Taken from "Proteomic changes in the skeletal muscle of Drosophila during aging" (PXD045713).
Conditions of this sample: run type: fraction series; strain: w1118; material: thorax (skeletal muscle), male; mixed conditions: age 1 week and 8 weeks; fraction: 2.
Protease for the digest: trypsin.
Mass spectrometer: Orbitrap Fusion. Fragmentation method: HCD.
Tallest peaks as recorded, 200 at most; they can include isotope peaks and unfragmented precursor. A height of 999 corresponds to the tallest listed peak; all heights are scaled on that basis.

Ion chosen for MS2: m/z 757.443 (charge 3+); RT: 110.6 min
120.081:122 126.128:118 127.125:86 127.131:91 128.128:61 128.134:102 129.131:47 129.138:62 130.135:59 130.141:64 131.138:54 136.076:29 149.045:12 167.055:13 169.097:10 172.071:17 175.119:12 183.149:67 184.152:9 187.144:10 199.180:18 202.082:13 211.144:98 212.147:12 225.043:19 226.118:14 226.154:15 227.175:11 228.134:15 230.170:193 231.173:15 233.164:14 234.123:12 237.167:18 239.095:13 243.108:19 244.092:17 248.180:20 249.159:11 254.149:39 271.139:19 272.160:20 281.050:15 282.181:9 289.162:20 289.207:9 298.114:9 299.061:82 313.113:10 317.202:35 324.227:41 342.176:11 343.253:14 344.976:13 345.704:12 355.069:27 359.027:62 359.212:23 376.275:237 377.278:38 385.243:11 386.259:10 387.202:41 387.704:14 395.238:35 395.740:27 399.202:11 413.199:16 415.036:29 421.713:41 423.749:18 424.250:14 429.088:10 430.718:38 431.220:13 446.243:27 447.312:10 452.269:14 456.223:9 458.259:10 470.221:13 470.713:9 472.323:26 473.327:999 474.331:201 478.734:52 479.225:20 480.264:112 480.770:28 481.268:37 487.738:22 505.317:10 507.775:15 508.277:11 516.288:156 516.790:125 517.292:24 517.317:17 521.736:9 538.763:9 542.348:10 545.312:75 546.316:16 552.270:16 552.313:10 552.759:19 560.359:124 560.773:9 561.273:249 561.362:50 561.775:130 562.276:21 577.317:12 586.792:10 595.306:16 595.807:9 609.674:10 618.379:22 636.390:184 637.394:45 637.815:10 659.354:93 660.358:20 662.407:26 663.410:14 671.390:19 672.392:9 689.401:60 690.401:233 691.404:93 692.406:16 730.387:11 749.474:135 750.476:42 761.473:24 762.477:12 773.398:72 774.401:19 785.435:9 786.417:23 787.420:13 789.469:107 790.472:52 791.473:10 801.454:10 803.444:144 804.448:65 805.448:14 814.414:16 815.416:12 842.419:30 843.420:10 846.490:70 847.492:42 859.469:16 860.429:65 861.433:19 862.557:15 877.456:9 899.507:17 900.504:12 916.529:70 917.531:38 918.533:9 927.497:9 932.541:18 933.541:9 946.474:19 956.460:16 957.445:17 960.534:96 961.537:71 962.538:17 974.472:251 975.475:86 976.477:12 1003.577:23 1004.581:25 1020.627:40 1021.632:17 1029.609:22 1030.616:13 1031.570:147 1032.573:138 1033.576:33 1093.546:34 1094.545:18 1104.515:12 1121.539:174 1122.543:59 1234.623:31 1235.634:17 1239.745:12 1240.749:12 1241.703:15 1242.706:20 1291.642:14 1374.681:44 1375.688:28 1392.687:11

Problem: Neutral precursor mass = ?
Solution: 2269.307 Da, i.e. (m/z − 1.00728) × 3.

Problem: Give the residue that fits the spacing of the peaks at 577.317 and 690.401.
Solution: The residue mass of leucine or isoleucine (L/I) is 113.084, which matches the gap of 113.084.

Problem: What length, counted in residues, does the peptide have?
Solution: The peptide is 17 residues long.

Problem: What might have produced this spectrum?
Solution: [TMT6plex]-SYPLVGNAPLLINESPK[TMT6plex] - 0.99

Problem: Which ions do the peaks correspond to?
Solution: reporter (126.128) | reporter (127.125) | reporter (127.131) | reporter (128.128) | reporter (128.134) | reporter (129.131) | reporter (129.138) | reporter (130.135) | reporter (130.141) | reporter (131.138) | Y immonium (136.076) | internal AP (169.097) | internal GN (172.071) | internal PL-CO (183.149) | internal PL-CO isotope (184.152) | internal LL-CO (199.180) | internal PL (211.144) | internal PL isotope (212.147) | internal LL (227.175) | internal IN (228.134) | cleaved tag (230.170) | cleaved tag isotope (231.173) | y2++ (237.167) | internal GNA (243.108) | internal NE (244.092) | internal VGN (271.139) | internal APL (282.181) | a1 (289.207) | b1 (317.202) | internal PLL (324.227) | internal VGNA (342.176) | y1 (376.275) | y1 isotope (377.278) | a2 (452.269) | y2 (473.327) | y2 isotope (474.331) | b2 (480.264) | b2 isotope (481.268) | y3-H2O (542.348) | internal PLVGNA (552.313) | y3 (560.359) | y3 isotope (561.362) | b3 (577.317) | a4 (662.407) | a4 isotope (663.410) | y4-H2O (671.390) | y4-H2O isotope (672.392) | y4 (689.401) | b4 (690.401) | b4 isotope (691.404) | b4 2nd isotope (692.406) | a5 (761.473) | a5 isotope (762.477) | y5-H2O (785.435) | y5-NH3 (786.417) | y5-NH3 isotope (787.420) | b5 (789.469) | b5 isotope (790.472) | b5 2nd isotope (791.473) | y5 (803.444) | y5 isotope (804.448) | y5 2nd isotope (805.448) | b6 (846.490) | b6 isotope (847.492) | y6-NH3 (899.507) | y6-NH3 isotope (900.504) | y6 (916.529) | y6 isotope (917.531) | y6 2nd isotope (918.533) | a7 (932.541) | a7 isotope (933.541) | b7 (960.534) | b7 isotope (961.537) | b7 2nd isotope (962.538) | a8 (1003.577) | a8 isotope (1004.581) | y7 (1029.609) | y7 isotope (1030.616) | b8 (1031.570) | b8 isotope (1032.573) | b8 2nd isotope (1033.576) | y9 (1239.745) | y9 isotope (1240.749) | b10 (1241.703) | b10 isotope (1242.706)

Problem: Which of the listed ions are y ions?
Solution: y1, y2, y3, y4, y5, y6, y7 and y9.

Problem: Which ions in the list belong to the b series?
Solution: b1, b2, b3, b4, b5, b6, b7, b8 and b10.